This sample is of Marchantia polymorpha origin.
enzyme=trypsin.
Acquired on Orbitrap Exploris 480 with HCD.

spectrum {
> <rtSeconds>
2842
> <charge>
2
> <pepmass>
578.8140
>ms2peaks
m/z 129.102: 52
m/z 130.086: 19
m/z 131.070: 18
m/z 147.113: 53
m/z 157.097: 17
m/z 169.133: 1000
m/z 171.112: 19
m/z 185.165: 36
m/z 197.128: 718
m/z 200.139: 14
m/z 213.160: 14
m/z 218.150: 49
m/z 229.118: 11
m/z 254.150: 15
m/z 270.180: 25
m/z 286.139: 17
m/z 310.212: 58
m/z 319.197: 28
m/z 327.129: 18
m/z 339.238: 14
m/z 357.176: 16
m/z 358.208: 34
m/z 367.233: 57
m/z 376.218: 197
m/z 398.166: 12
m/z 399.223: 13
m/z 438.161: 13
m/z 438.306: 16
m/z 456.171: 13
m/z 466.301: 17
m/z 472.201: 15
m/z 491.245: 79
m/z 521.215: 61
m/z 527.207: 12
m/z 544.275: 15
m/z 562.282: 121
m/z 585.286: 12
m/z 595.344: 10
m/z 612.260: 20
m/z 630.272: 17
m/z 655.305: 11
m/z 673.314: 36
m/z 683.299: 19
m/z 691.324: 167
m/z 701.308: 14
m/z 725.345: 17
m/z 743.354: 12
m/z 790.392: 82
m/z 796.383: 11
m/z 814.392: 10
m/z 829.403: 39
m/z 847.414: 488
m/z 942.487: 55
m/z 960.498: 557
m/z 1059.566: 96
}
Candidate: PVIGVEADGTAK (prob. 99%)
Cleavages seen: 11 of 11; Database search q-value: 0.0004; Residues the ladder does not order: none
Marked peaks:
  129.102 y1-H2O
  130.086 y1-NH3
  147.113 y1
  157.097 internal GV
  169.133 a2
  171.112 internal IG
  185.165 internal VI-CO
  197.128 b2
  200.139 y2-H2O
  213.160 internal VI
  218.150 y2
  229.118 internal VE
  270.180 internal VIG
  286.139 internal GVE
  310.212 b3
  319.197 y3
  339.238 a4
  357.176 internal GVEA
  358.208 y4-H2O
  367.233 b4
  376.218 y4
  399.223 internal IGVE
  438.306 a5
  466.301 b5
  491.245 y5
  544.275 y6-H2O
  562.282 y6
  595.344 b6
  673.314 y7-H2O
  691.324 y7
  790.392 y8
  829.403 y9-H2O
  847.414 y9
  942.487 y10-H2O
  960.498 y10
  1059.566 y11